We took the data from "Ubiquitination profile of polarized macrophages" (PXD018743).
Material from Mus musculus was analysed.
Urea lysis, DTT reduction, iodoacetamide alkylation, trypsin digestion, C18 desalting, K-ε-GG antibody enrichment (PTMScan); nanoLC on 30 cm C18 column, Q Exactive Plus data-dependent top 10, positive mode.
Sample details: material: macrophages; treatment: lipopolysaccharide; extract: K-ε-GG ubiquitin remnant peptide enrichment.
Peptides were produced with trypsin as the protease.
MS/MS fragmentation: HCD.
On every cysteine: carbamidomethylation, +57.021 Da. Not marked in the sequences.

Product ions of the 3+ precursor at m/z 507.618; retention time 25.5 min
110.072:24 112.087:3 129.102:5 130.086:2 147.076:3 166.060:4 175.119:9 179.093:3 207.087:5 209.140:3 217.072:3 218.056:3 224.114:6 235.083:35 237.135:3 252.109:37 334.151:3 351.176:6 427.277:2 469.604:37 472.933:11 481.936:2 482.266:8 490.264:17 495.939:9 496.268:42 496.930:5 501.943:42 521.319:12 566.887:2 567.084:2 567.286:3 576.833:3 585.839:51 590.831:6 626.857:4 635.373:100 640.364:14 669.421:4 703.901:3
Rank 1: NHVENLQK[+114.0429]LRR (prob. 0.99)
Modifications: a diglycine remnant of ubiquitin on K8 | Molecular formula: C63H109N25O19 | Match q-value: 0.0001 | Protein match: S-adenosylmethionine-dependent nucleotide dehydratase RSAD2 (Rsad2, Q8CBB9) | Species: Mus musculus | Measured neutral mass: 1519.832 Da | Order not shown by the fragments: N5-R10
Ions assigned: imm. H at 110.072, imm. R-NH3 at 112.087, y1 at 175.119, internal-HV-CO at 209.140, a2 at 224.114, b2-NH3 at 235.083, internal-HV at 237.135, b2 at 252.109, b3-NH3 at 334.151, b3 at 351.176, y3-NH3 at 427.277, y10(3+) at 469.604, precursor-NH3(3+) at 501.943, y7(2+) at 521.319, y8-H2O(2+) at 576.833, y8(2+) at 585.839, y9-NH3(2+) at 626.857, y9(2+) at 635.373, y4-NH3 at 669.421, y10(2+) at 703.901